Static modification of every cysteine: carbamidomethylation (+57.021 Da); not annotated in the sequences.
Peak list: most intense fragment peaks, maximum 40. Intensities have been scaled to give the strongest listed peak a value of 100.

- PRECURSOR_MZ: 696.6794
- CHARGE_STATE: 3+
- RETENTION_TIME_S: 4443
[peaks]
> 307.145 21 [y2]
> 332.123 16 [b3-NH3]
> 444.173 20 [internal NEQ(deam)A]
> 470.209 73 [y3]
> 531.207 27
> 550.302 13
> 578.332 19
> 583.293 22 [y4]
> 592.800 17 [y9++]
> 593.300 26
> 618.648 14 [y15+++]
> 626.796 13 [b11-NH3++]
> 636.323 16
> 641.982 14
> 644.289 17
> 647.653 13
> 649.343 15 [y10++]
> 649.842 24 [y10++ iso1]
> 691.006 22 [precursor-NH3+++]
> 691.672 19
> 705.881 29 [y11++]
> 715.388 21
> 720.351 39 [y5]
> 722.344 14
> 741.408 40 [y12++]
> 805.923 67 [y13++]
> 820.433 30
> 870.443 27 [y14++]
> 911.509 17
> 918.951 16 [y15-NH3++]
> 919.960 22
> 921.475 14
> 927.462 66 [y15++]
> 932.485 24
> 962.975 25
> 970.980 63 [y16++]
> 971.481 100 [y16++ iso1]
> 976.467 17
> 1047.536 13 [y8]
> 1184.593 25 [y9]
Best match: FSNEQ(deam)ALLHDLVHIYCK
Confidence: 0.95
Theoretical neutral mass: 2087.0146 Da | Precursor mass error: +0.8 ppm | Bonds covered: 13 of 16 | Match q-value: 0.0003 | Order taken from the database: D10-V12, C16-K17

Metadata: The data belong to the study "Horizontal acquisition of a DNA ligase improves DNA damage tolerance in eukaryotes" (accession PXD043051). In terms of species, the sample is from Adineta vaga. Sample conditions: material: whole animal soluble protein extract. Digest: trypsin. The instrument was timsTOF Pro.